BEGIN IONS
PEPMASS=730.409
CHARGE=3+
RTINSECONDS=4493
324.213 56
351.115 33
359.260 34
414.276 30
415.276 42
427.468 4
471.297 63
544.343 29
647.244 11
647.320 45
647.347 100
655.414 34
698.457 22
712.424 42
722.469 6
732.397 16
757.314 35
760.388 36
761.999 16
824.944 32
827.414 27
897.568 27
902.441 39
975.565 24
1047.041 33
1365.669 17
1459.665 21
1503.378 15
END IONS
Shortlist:
1. AEFPHPLVPSFAALGLAGGPIK, probability 0.60
Peak assignments: {"414.276": "y(4)", "471.297": "y(5)", "655.414": "y(7)", "712.424": "y(8)", "647.347": "b(12)^2+"}

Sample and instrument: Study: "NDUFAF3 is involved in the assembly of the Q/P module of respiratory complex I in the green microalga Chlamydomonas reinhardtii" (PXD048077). The sample comes from Chlamydomonas reinhardtii. Experimental condition: material: purified mitochondria; extract: immunoprecipitation eluate. The peptides result from digestion with trypsin. Run on Q Exactive.